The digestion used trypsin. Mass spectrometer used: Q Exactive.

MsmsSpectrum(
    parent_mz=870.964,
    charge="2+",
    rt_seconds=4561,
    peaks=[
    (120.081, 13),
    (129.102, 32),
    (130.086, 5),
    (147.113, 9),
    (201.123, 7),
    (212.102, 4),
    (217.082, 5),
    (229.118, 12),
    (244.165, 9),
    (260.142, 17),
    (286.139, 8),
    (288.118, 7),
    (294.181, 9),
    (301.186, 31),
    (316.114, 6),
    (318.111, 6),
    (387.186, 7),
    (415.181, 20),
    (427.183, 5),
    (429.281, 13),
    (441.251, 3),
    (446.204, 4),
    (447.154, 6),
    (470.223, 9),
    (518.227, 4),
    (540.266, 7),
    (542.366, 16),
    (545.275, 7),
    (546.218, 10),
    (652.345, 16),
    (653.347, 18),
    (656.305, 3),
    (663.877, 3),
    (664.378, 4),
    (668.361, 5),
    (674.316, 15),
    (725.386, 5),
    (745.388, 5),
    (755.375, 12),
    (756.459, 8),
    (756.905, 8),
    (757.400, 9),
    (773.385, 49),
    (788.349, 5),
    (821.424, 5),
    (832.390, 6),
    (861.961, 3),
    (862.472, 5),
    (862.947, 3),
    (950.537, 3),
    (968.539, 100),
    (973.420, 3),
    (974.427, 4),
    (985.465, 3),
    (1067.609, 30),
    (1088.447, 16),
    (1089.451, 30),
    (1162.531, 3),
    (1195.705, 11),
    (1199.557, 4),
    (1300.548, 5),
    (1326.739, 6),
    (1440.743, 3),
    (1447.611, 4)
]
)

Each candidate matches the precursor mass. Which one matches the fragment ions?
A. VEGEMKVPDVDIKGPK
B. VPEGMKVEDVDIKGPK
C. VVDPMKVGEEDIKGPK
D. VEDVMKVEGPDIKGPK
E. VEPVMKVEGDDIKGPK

A, i.e. VEGEMKVPDVDIKGPK. The number of matched b and y ions is 22 for A, 10 for B, 8 for C, 10 for D and 10 for E.

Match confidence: high, 99%
Fragment matches:
y1-H2O 129.10
y1-NH3 130.09
y1 147.11
a2 201.12
b2 229.12
y2 244.17
MK internal 260.14
b3 286.14
y3 301.19
EGE internal 316.11
GEM internal 318.11
a4 387.19
b4 415.18
PDVD internal 427.18
y4 429.28
GEMK internal 446.20
EGEM internal 447.15
a5 518.23
PDVDI internal 540.27
y5 542.37
b5 546.22
b6-H2O 656.31
y12^2 663.88
y12^2 M+1 664.38
PDVDIK internal 668.36
b6 674.32
a7 745.39
b7-H2O 755.38
y7 756.46
y14^2 756.91
b7 773.39
y15^2 821.42
parent-H2O^2 861.96
y9-H2O 950.54
y9 968.54
b9 985.47
y10 1067.61
y11 1195.71
b11 1199.56
y12 1326.74
b13 1440.74